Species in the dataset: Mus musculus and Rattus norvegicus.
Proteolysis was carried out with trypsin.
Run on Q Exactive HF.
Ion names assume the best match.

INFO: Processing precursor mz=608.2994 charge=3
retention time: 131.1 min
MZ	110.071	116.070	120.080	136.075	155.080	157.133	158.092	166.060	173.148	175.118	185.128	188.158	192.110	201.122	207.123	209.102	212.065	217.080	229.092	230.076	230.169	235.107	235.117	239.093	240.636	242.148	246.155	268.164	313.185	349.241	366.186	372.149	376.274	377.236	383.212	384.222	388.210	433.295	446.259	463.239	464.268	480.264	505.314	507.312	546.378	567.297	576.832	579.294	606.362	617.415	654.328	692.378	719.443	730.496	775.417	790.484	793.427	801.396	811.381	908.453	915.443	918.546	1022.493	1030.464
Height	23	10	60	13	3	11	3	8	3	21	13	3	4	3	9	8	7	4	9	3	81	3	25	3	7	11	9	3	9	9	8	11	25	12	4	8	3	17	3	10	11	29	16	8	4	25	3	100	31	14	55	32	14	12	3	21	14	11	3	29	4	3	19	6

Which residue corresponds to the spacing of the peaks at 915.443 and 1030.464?
The observed gap, 115.021, agrees with the residue mass of aspartate (D), 115.027.

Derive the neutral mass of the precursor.
It comes to 1821.876 Da, via (m/z − 1.00728) × 3.

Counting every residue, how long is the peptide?
It contains 14 residues.

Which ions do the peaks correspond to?
110.071 is imm H | 120.080 is imm F | 158.092 is y1-NH3 | 175.118 is y1 | 192.110 is y3++ | 207.123 is internal-PH-CO | 209.102 is internal-HA | 217.080 is internal-TD | 230.076 is internal-DN | 230.169 is tag ion | 235.107 is internal-FS | 235.117 is internal-PH | 240.636 is y4++ | 246.155 is y2 | 349.241 is a1 | 366.186 is y3-NH3 | 377.236 is b1 | 383.212 is y3 | 446.259 is b2-H2O | 463.239 is y4-NH3 | 464.268 is b2 | 480.264 is y4 | 567.297 is y5 | 579.294 is b3 | 654.328 is y6 | 692.378 is b4 | 775.417 is b5-H2O | 793.427 is b5 | 801.396 is y7 | 908.453 is b6 | 915.443 is y8 | 1022.493 is b7 | 1030.464 is y9

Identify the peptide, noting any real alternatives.
(tmt)-FSDLTDNFSSPHAR
Assignment confidence: high, 99%
Other possibilities: none in contention

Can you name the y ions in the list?
y1, y2, y3, y4, y5, y6, y7, y8 and y9.

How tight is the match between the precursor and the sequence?
The theoretical m/z is 608.3022, which gives an error of -4.7 ppm.

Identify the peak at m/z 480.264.
The annotation at m/z 480.264 is y4, which stands for the last 4 residues (PHAR), charge 1+.